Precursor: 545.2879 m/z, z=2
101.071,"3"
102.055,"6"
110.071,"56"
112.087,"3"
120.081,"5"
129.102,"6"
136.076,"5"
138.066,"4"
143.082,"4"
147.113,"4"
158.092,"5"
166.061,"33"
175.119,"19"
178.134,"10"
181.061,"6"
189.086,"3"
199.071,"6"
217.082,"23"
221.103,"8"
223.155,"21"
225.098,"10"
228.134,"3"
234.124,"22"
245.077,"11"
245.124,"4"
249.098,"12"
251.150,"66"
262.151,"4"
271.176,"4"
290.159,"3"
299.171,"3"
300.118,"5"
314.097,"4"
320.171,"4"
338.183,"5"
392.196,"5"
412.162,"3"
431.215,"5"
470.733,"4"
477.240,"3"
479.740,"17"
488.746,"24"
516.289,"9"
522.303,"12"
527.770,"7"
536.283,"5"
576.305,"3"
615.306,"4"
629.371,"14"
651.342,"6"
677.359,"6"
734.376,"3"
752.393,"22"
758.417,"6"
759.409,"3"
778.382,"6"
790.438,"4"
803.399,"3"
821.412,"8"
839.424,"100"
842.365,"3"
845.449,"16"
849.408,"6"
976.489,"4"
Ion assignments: 175.119: y(1) +R; 262.151: y(2) +S; 522.303: y(4) +LF; 651.342: y(5) +E; 752.393: y(6) +T; 839.424: y(7) +S; 976.489: y(8) +H; 488.746: y(8)(2+); 251.150: b(2) +LH; 338.183: b(3) +S; 158.092: y(1)-NH3; 245.124: y(2)-NH3; 392.196: y(3)-NH3; 734.376: y(6)-H2O; 821.412: y(7)-H2O; 479.740: y(8)-H2O(2+); 320.171: b(3)-H2O; 223.155: a(2); 536.283: precursor-H2O(2+); 189.086: ST internal; 225.098: HS internal; 431.215: STEL internal; 102.055: immonium E; 110.071: immonium H; 112.087: immonium R-NH3; 120.081: immonium F
ID: LHSTELFSR (confident, 99%)
Modifications: none | Calculated mass: 1088.5615 Da | Explained intensity: 60% | Backbone bonds with an ion: 7 of 8 | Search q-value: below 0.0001 | Source protein: DNA-binding protein modulo (mod, P13469) | Protein positions: 314-322 | Organism: Drosophila melanogaster | Neutral mass: 1088.561 Da | Residues the ladder does not order: L6-F7

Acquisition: The origin of the sample is Drosophila melanogaster. The proteins underwent trypsin digestion. Fragmentation: HCD; instrument: Q Exactive.